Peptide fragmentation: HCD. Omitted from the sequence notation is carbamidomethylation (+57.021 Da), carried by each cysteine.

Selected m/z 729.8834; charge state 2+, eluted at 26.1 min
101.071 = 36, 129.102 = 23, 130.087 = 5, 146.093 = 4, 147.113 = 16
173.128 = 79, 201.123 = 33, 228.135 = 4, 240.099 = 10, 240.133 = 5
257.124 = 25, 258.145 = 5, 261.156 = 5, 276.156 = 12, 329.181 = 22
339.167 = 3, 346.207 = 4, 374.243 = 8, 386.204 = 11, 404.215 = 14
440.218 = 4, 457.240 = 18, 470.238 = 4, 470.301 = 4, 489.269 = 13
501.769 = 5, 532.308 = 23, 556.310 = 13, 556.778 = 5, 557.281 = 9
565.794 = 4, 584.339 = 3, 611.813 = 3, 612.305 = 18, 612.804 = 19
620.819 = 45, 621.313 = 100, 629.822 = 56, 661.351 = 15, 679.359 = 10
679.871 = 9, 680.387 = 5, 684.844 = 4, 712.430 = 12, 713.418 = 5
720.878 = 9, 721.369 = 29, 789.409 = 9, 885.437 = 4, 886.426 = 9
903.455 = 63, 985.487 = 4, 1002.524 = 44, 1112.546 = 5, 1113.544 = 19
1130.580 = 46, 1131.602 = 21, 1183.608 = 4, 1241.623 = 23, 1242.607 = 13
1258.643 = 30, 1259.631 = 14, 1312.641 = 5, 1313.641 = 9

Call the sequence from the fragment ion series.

The precursor, m/z 729.8834 with charge state 2+, has neutral mass 1457.752 Da.

y series from the C-terminal end, starting value H2O + H+ (19.018):
y1 147.113: +128.095 = K
y2 276.156: +129.043 = E
y3 404.215: +128.059 = Q
y4 532.308: +128.093 = K
y5 661.351: +129.043 = E
y6 789.409: +128.058 = Q
y7 903.455: +114.046 = N
y8 1002.524: +99.069 = V
y9 1130.580: +128.056 = Q
y10 1258.643: +128.063 = Q
Difference between MH+ and the last y ion: 200.12 = a gap that may be L/I + S, or T + V (this step gives no order)

For the b series, read from the N-terminus and start from a proton (1.007):
b2 201.123: +200.116 = a gap that may be L/I + S, or T + V (this step gives no order)
b3 329.181: +128.058 = Q
b4 457.240: +128.059 = Q
b5 556.310: +99.070 = V
b? 1183.608: +627.298 = a gap of unknown composition
b? 1312.641: +129.033 = E
Last b ion to whole peptide (MH+, less water): 128.11 = K

These steps get as far as {200.116}QQVNQEKQEK, leaving the gaps open.

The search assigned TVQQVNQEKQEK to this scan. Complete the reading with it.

- TV: calculated 200.116, observed 200.116
The whole peptide comes to 1457.747 Da, against 1457.752 measured.

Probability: 0.99
Peak identities: {"imm(Q)": 101.07, "y(1)-H2O": 129.10, "y(1)-NH3": 130.09, "y(1)": 147.11, "a(2)": 173.13, "b(2)": 201.12, "int. VQ": 228.14, "int. QQ": 257.12, "y(2)-H2O": 258.15, "y(2)": 276.16, "b(3)": 329.18, "y(3)-H2O": 386.20, "y(3)": 404.22, "b(4)-NH3": 440.22, "b(4)": 457.24, "int. QQVN": 470.24, "y(8)++": 501.77, "y(4)": 532.31, "b(5)": 556.31, "y(9)-NH3++": 557.28, "y(9)++": 565.79, "y(10)-H2O++": 620.82, "y(10)-NH3++": 621.31, "y(10)++": 629.82, "y(5)": 661.35, "y(11)++": 679.36, "p-H2O++": 720.88, "p-NH3++": 721.37, "y(6)": 789.41, "y(7)-H2O": 885.44, "y(7)-NH3": 886.43, "y(7)": 903.46, "y(8)-NH3": 985.49, "y(8)": 1002.52, "y(9)-NH3": 1113.54, "y(9)": 1130.58, "b(10)": 1183.61, "y(10)-NH3": 1241.62, "y(10)": 1258.64, "b(11)": 1312.64}